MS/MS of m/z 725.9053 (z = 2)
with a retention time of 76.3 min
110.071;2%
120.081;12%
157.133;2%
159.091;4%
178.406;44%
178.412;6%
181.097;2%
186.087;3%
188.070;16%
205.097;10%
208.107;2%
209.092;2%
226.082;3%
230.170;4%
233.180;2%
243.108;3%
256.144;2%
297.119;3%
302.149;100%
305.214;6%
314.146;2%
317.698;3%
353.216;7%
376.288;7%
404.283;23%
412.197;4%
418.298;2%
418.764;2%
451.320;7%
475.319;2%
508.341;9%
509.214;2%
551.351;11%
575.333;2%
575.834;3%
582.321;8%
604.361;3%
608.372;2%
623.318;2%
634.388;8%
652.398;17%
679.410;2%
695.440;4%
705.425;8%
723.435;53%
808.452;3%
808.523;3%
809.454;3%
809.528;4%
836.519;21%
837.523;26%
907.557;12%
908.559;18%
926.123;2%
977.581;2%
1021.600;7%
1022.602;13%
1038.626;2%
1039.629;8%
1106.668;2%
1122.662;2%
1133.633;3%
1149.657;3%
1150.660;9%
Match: (tmtpro)-VFTAIANQPW (99%)
Chemical formula: C63[13C]7H104N14[15N]2O17
Calculated monoisotopic mass: 1449.7941 Da
Intensity explained: 57%
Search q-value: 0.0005
Protein match: 26S proteasome non-ATPase regulatory subunit 5 (PSMD5, Q16401)
Protein positions: 417-426
Taxon: Homo sapiens
Measured neutral mass: 1449.796 Da
Peptide ends: one end was not made by the enzyme
Order not fixed by the main ion series: none
Fragment matches: 302.149 = y2, 723.435 = b4, 404.283 = b1, 836.519 = b5, 652.398 = b3, 120.081 = immonium F, 907.557 = b6, 551.351 = b2, 205.097 = y1, 705.425 = b4-H2O, 634.388 = b3-H2O, 1021.600 = b7, 376.288 = a1, 305.214 = tag ion, 695.440 = a4, 159.091 = immonium W, 412.197 = y3-H2O, 808.523 = a5, 243.108 = int(NQ), 1149.657 = b8, 186.087 = int(AN), 314.146 = int(ANQ)

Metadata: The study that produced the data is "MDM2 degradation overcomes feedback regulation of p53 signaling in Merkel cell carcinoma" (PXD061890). The biological source of the sample is Homo sapiens. The protease here was trypsin. Fragmentation by HCD; spectra measured on Orbitrap Fusion Lumos.